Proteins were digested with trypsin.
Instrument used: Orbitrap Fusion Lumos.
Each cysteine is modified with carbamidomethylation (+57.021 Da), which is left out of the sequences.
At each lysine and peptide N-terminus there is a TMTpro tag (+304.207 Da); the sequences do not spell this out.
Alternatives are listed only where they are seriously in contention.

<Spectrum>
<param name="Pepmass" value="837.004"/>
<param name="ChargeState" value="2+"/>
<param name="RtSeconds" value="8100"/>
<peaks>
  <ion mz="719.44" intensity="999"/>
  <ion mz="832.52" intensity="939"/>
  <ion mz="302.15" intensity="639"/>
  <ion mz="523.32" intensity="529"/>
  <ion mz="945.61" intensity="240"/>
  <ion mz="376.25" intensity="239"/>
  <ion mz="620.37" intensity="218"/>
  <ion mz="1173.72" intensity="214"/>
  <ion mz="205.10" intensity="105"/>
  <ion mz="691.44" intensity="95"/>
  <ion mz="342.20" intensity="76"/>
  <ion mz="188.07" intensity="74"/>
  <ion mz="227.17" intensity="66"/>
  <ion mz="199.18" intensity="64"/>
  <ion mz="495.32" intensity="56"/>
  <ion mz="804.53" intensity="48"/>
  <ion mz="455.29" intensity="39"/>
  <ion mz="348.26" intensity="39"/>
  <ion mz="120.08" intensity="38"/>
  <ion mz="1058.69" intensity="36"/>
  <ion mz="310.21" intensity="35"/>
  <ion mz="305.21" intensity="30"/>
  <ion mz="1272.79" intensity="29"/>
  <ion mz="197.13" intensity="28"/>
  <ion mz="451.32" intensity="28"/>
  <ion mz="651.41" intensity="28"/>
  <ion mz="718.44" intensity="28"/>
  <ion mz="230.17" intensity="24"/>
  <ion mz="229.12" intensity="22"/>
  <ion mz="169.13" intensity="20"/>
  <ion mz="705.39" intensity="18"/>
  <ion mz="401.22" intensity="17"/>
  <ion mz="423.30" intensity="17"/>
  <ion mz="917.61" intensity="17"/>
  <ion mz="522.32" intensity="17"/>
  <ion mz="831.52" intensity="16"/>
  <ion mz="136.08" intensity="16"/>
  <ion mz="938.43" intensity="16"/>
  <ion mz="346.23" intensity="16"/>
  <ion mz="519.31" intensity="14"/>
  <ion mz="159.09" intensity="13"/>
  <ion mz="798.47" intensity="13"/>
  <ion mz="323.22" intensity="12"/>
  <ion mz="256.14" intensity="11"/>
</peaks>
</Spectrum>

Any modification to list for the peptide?
The answer is no.

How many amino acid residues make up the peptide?
Its length is 12 residues.

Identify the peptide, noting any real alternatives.
- AFPVLLLDVVPW, 0.99

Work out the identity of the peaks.
y1 +W: 205.10
y2 +P: 302.15
y3 +V: 401.22
b1 +A: 376.25
b2 +F: 523.32
b3 +P: 620.37
b4 +V: 719.44
b5 +L: 832.52
b6 +L: 945.61
b7 +L: 1058.69
b8 +D: 1173.72
b9 +V: 1272.79
a1: 348.26
a2: 495.32
a4: 691.44
a5: 804.53
a6: 917.61
PV-CO internal: 169.13
PV internal: 197.13
LL-CO internal: 199.18
LL internal: 227.17
LD internal: 229.12
PVL internal: 310.21
LLD internal: 342.20
PVLL internal: 423.30
LLLD internal: 455.29
PVLLLD internal: 651.41
immonium F: 120.08
immonium W: 159.09
tag ion: 305.21

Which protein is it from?
GPI-anchor transamidase component PIGT (Pigt, Q8BXQ2), residues 384 to 395.

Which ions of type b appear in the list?
b1, b2, b3, b4, b5, b6, b7, b8 and b9.